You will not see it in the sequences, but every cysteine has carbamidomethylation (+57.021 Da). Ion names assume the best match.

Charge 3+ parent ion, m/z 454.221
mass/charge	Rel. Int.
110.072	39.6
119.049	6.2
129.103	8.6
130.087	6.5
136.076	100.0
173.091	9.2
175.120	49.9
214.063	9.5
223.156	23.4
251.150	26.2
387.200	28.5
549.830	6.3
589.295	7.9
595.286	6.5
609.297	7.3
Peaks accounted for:
175.12,y1
387.20,y3
589.30,y5
251.15,b2
609.30,b6
223.16,a2
110.07,imm(H)
136.08,imm(Y)
Sequence: HLVDSGYTTPDR, probable, 90%
Modifications: none
Elemental formula: C58H89N17O21
Theoretical neutral mass: 1359.6419 Da
Cleavages seen: 5 of 11
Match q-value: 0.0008
Measured neutral mass: 1359.641 Da

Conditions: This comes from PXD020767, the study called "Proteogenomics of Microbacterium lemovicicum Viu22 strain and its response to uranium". Derived from Microbacterium sp. LEw-1055. Proteins separated by SDS-PAGE, bands sliced and digested with trypsin; peptides analysed by nanoLC-MS/MS on a Q Exactive HF with a 180-min gradient. Enzymatic digestion was performed using trypsin. Instrument | Q Exactive HF.